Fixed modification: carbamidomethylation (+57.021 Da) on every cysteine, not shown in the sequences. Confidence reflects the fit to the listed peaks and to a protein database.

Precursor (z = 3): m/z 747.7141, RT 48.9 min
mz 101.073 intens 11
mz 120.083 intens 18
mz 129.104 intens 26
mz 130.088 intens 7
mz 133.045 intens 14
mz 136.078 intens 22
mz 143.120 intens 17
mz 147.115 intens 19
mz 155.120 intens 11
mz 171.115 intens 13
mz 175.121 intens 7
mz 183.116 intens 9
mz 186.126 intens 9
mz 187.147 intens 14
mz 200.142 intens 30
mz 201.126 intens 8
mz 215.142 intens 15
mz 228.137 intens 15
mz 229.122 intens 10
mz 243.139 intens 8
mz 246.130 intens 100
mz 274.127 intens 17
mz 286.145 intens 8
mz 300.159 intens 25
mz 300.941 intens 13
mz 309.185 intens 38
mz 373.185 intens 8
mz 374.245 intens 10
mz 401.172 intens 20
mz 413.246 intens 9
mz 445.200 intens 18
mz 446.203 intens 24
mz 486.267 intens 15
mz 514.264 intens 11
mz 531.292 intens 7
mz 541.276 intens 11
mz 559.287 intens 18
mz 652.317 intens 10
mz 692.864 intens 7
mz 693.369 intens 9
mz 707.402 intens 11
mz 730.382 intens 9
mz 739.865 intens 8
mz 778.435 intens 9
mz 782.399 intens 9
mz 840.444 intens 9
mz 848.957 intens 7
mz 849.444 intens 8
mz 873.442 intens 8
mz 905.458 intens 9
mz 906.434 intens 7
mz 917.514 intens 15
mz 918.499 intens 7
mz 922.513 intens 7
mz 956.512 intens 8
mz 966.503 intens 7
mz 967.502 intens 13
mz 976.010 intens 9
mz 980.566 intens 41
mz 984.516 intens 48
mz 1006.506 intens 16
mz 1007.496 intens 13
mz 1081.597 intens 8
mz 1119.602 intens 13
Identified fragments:
  101.073 immonium Q
  129.104 y(1)-H2O
  130.088 y(1)-NH3
  133.045 a(1)
  147.115 y(1)
  246.130 a(2)
  274.127 b(2)
  286.145 internal LGD
  374.245 y(3)
  692.864 y(12)(2+)
  693.369 y(12)(2+) 13C
  840.444 y(15)-NH3(2+)
  848.957 y(15)(2+)
  976.010 y(18)-NH3(2+)
  984.516 y(18)(2+)
  1006.506 y(9)
  1119.602 y(10)
Top candidate: CLGDVQLAHQLGSCQSINLK
Match confidence: fairly high
Modifications: only the fixed ones; Molecular formula: C93H157N29O31S2; Calculated mass: 2240.1042 Da; Bonds covered: 7 of 19; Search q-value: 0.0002; Protein match: o-succinylbenzoate synthase (menC, A0AAW9K318); Residues: 244-263; Species: Carnobacterium maltaromaticum; Precursor neutral mass: 2240.120 Da; Residues whose order the peaks leave open: C1-L2, G3-V5, Q6-A8, H9-Q10, G12-I17, N18-L19

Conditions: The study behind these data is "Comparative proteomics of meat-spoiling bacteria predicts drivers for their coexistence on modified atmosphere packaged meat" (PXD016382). Conditions of this sample: material: bacterial cells; medium: meat simulation medium; time: exponential growth phase. Proteolysis: trypsin. Mass spectrometer: Q Exactive HF-X. Fragmentation method: HCD.